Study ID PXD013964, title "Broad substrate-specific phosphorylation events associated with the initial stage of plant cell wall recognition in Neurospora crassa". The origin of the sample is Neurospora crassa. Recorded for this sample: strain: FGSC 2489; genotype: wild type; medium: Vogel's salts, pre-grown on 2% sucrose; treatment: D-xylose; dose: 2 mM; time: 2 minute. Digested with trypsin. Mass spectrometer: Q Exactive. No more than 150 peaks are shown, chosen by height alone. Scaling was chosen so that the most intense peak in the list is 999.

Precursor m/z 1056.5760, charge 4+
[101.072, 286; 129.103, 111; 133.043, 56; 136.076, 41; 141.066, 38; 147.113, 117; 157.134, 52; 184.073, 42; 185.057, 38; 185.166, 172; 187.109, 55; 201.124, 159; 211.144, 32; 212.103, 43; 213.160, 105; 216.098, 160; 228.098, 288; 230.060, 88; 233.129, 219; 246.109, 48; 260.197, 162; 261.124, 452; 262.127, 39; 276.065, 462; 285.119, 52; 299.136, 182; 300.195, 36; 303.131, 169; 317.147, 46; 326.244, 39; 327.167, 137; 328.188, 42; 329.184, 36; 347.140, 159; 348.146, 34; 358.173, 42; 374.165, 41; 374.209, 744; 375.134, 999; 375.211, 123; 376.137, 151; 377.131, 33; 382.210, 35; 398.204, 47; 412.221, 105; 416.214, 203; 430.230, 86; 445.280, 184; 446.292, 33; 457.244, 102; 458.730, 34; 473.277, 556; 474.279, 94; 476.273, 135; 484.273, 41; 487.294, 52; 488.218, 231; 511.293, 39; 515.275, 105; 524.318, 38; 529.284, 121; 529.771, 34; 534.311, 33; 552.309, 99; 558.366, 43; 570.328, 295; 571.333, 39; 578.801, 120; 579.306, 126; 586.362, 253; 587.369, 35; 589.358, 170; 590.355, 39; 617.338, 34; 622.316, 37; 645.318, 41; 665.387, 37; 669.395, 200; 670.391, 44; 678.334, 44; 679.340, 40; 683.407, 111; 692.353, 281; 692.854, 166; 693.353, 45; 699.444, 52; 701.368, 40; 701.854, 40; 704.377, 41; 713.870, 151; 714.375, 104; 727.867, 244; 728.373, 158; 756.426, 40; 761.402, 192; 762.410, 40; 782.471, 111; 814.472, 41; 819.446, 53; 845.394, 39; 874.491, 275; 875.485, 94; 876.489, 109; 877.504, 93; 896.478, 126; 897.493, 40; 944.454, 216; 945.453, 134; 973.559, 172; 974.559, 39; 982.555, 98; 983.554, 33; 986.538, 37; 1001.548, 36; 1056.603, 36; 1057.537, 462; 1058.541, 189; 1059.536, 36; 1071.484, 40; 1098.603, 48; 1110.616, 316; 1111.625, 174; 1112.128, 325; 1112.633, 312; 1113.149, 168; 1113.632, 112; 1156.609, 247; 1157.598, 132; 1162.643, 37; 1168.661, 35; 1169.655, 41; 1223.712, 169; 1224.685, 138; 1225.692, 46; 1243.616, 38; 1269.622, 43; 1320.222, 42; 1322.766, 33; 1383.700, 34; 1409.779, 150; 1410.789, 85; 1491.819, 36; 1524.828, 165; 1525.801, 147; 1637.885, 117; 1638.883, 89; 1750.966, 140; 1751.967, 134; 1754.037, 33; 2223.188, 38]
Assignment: C(cam)DVIGGKDVIVSGTAISSQLPYLVIIDSVIHVLGDISEIK
Match confidence: 99%
Elemental formula: C189H316N46O60S | Monoisotopic mass: 4222.2811 Da | Precursor mass error: -1.5 ppm | Intensity explained: 68% | Species: Neurospora crassa | Measured neutral mass: 4222.275 Da
Peak annotations: 375.134 = b3; 374.209 = LPY internal; 473.277 = PYLV internal; 276.065 = b2; 261.124 = PY internal; 1112.128 = y20(2+); 1110.616 = y10; 1112.633 = y20(2+)+i; 228.098 = SGT-18 internal; 101.072 = imm Q; 692.353 = b14-18(2+); 874.491 = y8; 586.362 = PYLVI internal; 1156.609 = b11; 727.867 = b15-18(2+); 488.218 = b4; 233.129 = PY-28 internal; 944.454 = b9; 416.214 = ISSQ internal; 761.402 = y7; 1111.625 = y10+i; 973.559 = y9; 185.166 = VI-28 internal; 589.358 = y5; 303.131 = SSQ internal; 1223.712 = y11; 692.854 = b14-18(2+)+i; 1524.828 = y14; 260.197 = y2; 216.098 = SQ internal; 201.124 = IS internal; 347.140 = a3; 728.373 = b15-18(2+)+i; 376.137 = b3+i; 1409.779 = y13; 1750.966 = y16; 476.273 = y4; 945.453 = b9+i; 1751.967 = y16+i; 579.306 = b11(2+)+i; 375.211 = LPY internal+i; 578.801 = b11(2+); 147.113 = y1; 1637.885 = y15; 129.103 = y1-18; 213.160 = VI internal; 474.279 = PYLV internal+i; 1638.883 = y15+i; 1410.789 = y13+i; 133.043 = a1; 187.109 = VS internal; 819.446 = y15(2+); 285.119 = SSQ-18 internal; 699.444 = PYLVII internal; 487.294 = LPYL internal; 246.109 = SGT internal; 317.147 = SGTA internal; 693.353 = b14-18(2+)+2i; 358.173 = GGKD internal; 328.188 = DVI internal; 704.377 = y6; 136.076 = imm Y; 762.410 = y7+i; 701.368 = b14(2+); 845.394 = b8; 974.559 = y9+i; 326.244 = LVI internal; 262.127 = PY internal+i; 1243.616 = b12; 622.316 = b12(2+); 329.184 = SQL internal; 1491.819 = b29-18(2+); 587.369 = PYLVI internal+i; 1168.661 = y21(2+); 1383.700 = b14-18; 348.146 = a3+i; 1322.766 = y12; 211.144 = LP internal